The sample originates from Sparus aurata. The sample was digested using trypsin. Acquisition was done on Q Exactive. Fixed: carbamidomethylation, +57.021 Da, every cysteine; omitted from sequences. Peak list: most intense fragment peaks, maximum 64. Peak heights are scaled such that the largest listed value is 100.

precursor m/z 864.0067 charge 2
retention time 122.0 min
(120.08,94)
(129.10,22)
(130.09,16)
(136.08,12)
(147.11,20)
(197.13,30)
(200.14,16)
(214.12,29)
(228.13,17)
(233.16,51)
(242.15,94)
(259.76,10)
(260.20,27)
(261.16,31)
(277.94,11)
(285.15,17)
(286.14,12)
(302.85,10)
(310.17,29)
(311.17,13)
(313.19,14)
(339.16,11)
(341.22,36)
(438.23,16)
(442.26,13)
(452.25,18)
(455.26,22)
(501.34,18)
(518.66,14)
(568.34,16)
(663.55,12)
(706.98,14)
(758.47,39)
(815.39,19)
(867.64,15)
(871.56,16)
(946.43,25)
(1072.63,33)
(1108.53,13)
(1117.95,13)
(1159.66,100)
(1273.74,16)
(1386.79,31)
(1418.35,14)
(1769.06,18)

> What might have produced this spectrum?
AAVVNISSNLGSIQLLK
Confidence: very high

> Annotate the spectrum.
- 129.10: y1-H2O
- 130.09: y1-NH3
- 147.11: y1
- 200.14: internal-NI-CO
- 214.12: internal-VN
- 228.13: internal-NI
- 242.15: b3
- 260.20: y2
- 285.15: internal-NLG
- 313.19: internal-VVN
- 341.22: b4
- 438.23: b5-NH3
- 455.26: b5
- 501.34: y4
- 568.34: b6
- 758.47: y7
- 871.56: y8
- 1072.63: y10
- 1159.66: y11
- 1386.79: y13

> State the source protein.
C-factor-like (LOC115575889, A0A671YWJ9), residues 151 to 167.

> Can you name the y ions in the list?
y1, y2, y4, y7, y8, y10, y11 and y13.